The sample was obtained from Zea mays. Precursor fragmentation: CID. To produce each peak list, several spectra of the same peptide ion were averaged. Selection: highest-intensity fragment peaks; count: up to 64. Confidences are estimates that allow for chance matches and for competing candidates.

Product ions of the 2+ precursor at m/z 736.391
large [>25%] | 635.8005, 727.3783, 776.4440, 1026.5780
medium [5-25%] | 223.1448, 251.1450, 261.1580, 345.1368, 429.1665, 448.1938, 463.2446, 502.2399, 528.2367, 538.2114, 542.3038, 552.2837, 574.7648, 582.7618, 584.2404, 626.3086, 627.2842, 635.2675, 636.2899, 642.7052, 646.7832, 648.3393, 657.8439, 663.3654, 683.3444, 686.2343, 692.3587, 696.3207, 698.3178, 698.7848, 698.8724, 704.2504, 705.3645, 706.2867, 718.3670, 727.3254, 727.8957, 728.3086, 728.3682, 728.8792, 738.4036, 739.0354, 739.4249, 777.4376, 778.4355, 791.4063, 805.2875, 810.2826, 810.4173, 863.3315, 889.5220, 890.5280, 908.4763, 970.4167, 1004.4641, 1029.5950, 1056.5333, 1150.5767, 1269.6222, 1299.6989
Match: GTETGHIIVTTTGGK
Posterior probability: 0.99
Modifications: none
Monoisotopic mass: 1470.7678 Da
Fragment matches:
m/z 463.24: y5
m/z 542.30: y11^2
m/z 648.34: y13-18^2
m/z 663.37: y7
m/z 696.32: b7
m/z 698.87: y14-18^2
m/z 727.38: parent-18^2
m/z 776.44: y8
m/z 777.44: y8 isotope
m/z 889.52: y9
m/z 908.48: b9
m/z 1026.58: y10